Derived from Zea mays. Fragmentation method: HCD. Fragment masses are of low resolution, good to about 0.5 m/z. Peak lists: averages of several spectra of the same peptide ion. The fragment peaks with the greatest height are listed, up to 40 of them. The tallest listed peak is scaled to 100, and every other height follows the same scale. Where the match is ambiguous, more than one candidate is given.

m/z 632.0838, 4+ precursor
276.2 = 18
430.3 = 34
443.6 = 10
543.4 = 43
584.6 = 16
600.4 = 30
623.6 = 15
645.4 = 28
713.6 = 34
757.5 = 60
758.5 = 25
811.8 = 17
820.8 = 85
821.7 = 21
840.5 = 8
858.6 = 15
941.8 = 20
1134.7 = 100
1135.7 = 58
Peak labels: 276.2 (y2 +EK), 1134.7 (y9), 713.6 (y11^2+ +YK), 820.8 (y13^2+ +LT), 941.8 (y15^2+ +LE), 430.3 (b4), 543.4 (b5 +L), 757.5 (b7 +TL), 443.6 (b8^2+ +E), 811.8 (y13-H2O^2+), 584.6 (y14-H2O^3+), 858.6 (a8), 623.6 (b11-H2O^2+ or y10-NH3^2+), 758.5 (b7 13C), 1135.7 (y9 13C)
Best match: SRGELTLELTYKPFKEEDIEK - 90%
Modifications: none
Monoisotopic mass: 2524.3061 Da
Intensity explained: 86%
Bond coverage: 8 of 20